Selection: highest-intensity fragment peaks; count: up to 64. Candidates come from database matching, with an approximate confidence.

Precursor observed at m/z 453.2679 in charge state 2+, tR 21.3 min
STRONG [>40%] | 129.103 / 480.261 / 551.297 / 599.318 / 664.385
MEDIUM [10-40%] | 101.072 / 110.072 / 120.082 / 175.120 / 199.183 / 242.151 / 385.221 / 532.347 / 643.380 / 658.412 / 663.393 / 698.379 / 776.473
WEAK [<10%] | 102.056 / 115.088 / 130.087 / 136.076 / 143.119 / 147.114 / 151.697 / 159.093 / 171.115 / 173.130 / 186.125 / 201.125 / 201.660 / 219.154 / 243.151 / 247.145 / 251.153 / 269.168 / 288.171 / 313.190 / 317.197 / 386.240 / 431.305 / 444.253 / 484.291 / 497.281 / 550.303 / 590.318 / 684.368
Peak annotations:
* 101.072 = a2
* 136.076 = immonium Y
* 175.120 = y1
* 242.151 = b3
* 317.197 = y3
* 480.261 = y4
* 551.297 = y5
* 664.385 = y6
Proposed peptide: AGLLAYAAR
Posterior probability: 0.99
Modifications: none | Mass error: +9.0 ppm | Explained intensity: 39% | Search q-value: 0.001 | Taxon: Acididesulfobacillus acetoxydans | Observed mass: 904.521 Da | Order taken from the database: A1-L3
Probably mixed in: RIDVDVQTGKVK (3+), giving y1 147.114, b3 385.221, b4 484.291, y5 532.347, b5 599.318

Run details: Species sampled: Acididesulfobacillus acetoxydans. Sample conditions: strain: DSM 29876; material: cells; medium: anoxic basal medium with glycerol and yeast extract; time: mid-exponential phase; treatment: nitrate as electron acceptor (20 mM nitrate). Digested with trypsin. Acquired on Orbitrap Exploris 480 with HCD.